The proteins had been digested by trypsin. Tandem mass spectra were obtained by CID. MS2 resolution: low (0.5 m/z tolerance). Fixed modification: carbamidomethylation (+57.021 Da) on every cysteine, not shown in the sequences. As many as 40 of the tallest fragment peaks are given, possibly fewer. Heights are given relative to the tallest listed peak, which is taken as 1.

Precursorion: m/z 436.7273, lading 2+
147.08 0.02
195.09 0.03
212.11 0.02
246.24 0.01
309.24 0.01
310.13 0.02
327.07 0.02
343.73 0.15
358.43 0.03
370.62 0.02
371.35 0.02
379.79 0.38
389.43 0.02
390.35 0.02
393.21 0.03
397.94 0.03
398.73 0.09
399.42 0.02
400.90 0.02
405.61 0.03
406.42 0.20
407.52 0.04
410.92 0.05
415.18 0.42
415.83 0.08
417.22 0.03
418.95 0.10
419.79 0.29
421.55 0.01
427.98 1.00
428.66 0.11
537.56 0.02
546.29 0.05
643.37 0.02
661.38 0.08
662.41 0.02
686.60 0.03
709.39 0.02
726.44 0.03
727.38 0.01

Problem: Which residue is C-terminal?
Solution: Lysine (K).

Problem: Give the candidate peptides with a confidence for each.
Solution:
  NPDEK[+43.0058]VK (high)

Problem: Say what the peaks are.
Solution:
| m/z | ion |
|---|---|
| 147.08 | y1 |
| 417.22 | y3 |
| 546.29 | y4 |
| 661.38 | y5 |
| 379.79 | y6++ |
| 212.11 | b2 |
| 726.44 | b6 |
| 195.09 | b2-NH3 |
| 427.98 | prec-H2O++ |
| 428.66 | prec-NH3++ |
| 662.41 | y5 isotope |
| 727.38 | b6 isotope |

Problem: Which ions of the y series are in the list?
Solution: y1, y3, y4, y5 and y6.

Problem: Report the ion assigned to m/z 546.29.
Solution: The peak at m/z 546.29 belongs to y4, i.e. the last 4 residues (EKVK), charge 1+.

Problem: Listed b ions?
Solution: b2 and b6.